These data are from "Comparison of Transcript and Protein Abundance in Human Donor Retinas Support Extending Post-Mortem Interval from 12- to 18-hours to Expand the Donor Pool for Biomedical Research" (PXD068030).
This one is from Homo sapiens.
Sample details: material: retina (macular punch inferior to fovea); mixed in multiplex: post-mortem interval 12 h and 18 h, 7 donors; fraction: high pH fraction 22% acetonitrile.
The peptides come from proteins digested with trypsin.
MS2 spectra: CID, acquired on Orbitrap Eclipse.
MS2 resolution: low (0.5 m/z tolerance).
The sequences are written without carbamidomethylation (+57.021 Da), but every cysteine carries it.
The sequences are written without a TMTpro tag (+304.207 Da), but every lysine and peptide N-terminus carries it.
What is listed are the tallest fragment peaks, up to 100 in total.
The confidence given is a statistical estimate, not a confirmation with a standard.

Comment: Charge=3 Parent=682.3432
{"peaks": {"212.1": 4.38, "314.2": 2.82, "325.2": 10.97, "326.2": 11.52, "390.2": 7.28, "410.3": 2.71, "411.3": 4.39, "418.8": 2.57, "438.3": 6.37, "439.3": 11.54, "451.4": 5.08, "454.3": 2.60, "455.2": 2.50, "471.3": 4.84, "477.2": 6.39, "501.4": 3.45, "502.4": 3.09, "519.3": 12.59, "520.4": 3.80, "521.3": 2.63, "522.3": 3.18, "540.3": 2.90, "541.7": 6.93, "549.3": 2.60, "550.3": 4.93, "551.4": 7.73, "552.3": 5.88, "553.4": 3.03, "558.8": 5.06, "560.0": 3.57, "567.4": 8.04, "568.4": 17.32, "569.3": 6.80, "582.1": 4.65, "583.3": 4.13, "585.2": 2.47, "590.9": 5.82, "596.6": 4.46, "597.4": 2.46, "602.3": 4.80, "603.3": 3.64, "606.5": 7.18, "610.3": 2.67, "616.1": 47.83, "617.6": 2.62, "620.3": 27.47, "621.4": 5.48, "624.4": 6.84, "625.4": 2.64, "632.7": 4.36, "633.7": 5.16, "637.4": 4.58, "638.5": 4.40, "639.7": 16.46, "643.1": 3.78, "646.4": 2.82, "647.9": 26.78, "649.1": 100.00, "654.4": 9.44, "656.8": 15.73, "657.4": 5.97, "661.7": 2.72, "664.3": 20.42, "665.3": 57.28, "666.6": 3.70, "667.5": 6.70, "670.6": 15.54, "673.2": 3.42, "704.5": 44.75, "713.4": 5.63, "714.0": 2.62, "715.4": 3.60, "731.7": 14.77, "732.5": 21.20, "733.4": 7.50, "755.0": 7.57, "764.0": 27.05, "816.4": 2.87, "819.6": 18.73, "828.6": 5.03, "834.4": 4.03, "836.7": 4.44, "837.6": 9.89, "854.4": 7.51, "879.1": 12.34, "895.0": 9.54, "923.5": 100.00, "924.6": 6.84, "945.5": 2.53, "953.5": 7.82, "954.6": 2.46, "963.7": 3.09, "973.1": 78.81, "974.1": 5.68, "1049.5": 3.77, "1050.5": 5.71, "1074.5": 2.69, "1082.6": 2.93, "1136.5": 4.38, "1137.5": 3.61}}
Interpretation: WESFVEETLTETNR
How sure: 0.90
Modifications: only the fixed ones | Molecular formula: C84[13C]7H138N20[15N]2O31 | Monoisotopic mass: 2044.0074 Da | Share of listed intensity explained: 21% | Backbone bonds with an ion: 8 of 13 | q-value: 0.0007 | Taxon: Homo sapiens | Precursor neutral mass: 2044.008 Da | Order not shown by the fragments: W1-F4, L9-T10, N13-R14
Fragment assignments:
390.2  y3
519.3  y4
834.4  y7
854.4  b4
953.5  b5
1082.6  b6
656.8  b8²⁺
764.0  b10²⁺
879.1  b12²⁺
647.9  b8-H2O²⁺
819.6  b11-H2O²⁺
620.3  y5 or b2
704.5  b9-H2O²⁺ or y12-H2O²⁺
520.4  y4 M+1
954.6  b5 M+1